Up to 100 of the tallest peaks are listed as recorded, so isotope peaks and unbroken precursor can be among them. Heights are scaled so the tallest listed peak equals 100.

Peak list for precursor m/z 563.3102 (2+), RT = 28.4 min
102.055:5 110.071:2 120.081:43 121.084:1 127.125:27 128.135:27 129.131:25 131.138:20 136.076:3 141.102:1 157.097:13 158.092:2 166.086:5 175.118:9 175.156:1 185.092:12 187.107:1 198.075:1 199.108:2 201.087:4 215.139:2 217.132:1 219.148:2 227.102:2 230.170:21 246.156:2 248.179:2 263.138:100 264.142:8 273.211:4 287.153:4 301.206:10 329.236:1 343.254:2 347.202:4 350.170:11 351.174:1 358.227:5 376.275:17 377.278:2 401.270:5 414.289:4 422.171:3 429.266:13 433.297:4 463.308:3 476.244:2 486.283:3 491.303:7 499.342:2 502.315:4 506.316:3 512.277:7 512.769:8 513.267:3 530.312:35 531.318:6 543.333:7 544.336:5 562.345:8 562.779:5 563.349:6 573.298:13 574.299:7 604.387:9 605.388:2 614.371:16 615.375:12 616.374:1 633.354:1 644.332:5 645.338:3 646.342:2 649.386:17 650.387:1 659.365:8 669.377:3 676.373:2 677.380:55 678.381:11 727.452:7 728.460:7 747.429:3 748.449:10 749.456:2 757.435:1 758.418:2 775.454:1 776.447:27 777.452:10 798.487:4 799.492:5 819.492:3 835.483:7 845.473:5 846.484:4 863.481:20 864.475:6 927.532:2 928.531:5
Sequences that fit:
1. [+229.1629]-AGATFVSPF (prob. 99%)
Formula: C51[13C]4H81N10[15N]O14 | Precursor mass error: -0.9 ppm | Bond coverage: 8 of 8 | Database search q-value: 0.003 | Peptide ends: one end was not made by the enzyme
Peak assignments: 120.081 -> F immonium; 121.084 -> F immonium+i; 127.125 -> tag reporter; 128.135 -> tag reporter; 129.131 -> tag reporter; 131.138 -> tag reporter; 157.097 -> internal SP-CO; 166.086 -> y1; 185.092 -> internal SP; 187.107 -> internal VS; 230.170 -> cleaved tag; 263.138 -> y2; 264.142 -> y2+i; 273.211 -> a1; 301.206 -> b1; 350.170 -> y3; 351.174 -> y3+i; 358.227 -> b2; 401.270 -> a3; 429.266 -> b3; 502.315 -> a4; 530.312 -> b4; 531.318 -> b4+i; 649.386 -> a5; 650.387 -> a5+i; 659.365 -> b5-H2O; 677.380 -> b5; 678.381 -> b5+i; 748.449 -> a6; 749.456 -> a6+i; 776.447 -> b6; 777.452 -> b6+i; 835.483 -> a7; 845.473 -> b7-H2O; 846.484 -> b7-H2O+i; 863.481 -> b7

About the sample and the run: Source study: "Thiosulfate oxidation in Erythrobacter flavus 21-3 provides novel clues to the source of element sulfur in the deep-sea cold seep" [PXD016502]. Organism: Qipengyuania flava. The sample: strain: 21-3; genome: CP032228; material: cells; genotype: wild type; medium: 2216E marine broth in artificial seawater. Peptides were produced with trypsin as the protease. The instrument was Q Exactive Plus, and the fragmentation method was HCD.